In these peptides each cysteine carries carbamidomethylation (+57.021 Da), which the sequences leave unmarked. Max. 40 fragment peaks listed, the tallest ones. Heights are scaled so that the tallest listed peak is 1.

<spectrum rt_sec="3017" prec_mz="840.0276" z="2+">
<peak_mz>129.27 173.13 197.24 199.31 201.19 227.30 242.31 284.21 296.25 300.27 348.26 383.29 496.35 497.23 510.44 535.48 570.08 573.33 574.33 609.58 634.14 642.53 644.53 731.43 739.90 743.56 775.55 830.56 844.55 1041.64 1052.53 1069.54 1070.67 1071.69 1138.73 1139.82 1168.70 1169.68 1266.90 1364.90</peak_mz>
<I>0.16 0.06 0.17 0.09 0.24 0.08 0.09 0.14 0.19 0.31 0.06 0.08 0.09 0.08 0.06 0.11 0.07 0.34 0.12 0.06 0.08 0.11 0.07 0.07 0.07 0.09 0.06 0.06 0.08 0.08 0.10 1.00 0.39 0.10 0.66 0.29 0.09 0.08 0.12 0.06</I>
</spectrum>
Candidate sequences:
#1 TVVIKPAQVTPLTALK, 0.90
Modifications: none
Calculated monoisotopic mass: 1678.0393 Da
Mass error: +0.8 ppm
Explained intensity: 40%
Bonds covered: 7 of 15
Protein match: Cytosolic 10-formyltetrahydrofolate dehydrogenase (ALDH1L1, O75891)
Taxon: Homo sapiens
Cleavage: one end was not made by the enzyme
Interpreted peaks:
mz,ion
129.27,y1-H2O+
173.13,a2+
201.19,b2+
242.31,y2-H2O+
300.27,b3+
510.44,b10-H2O++
570.08,y11++
634.14,y12++
642.53,y6+
739.90,y14++
743.56,y7+
1041.64,y10+
1138.73,y11+
1139.82,y11+ M+1
1266.90,y12+

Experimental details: The biological material was derived from Homo sapiens. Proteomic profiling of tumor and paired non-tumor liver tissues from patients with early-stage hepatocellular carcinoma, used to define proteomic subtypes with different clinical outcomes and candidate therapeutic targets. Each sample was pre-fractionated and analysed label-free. Enzymatic digestion was performed using trypsin. Acquired on Orbitrap Fusion with HCD. MS2 resolution: low (0.5 m/z tolerance).